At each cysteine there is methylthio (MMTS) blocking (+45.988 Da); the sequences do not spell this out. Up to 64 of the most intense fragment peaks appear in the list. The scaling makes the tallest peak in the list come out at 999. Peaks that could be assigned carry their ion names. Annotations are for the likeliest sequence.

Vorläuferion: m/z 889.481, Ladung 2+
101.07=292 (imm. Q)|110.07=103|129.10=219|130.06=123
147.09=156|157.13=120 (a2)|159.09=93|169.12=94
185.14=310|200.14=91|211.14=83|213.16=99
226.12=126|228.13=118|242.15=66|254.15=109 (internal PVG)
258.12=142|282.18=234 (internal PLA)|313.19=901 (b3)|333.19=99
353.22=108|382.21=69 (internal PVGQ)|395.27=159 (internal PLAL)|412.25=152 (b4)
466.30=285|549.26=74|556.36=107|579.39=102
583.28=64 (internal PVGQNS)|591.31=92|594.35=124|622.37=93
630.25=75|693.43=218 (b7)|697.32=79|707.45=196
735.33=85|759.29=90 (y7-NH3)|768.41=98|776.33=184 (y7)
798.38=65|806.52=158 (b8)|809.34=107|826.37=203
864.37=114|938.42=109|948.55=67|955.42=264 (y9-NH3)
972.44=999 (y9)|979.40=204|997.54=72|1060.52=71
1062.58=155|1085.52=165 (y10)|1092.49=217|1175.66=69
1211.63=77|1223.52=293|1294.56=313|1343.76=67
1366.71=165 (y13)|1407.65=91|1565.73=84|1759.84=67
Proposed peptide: AIQVPLALPVGQNSNEQ - 0.70

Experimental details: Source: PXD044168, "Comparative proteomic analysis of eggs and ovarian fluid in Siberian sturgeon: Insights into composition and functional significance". The sample was sourced from Acipenser baerii. Peptides were generated by digestion with trypsin. Acquired on Orbitrap Exploris 480.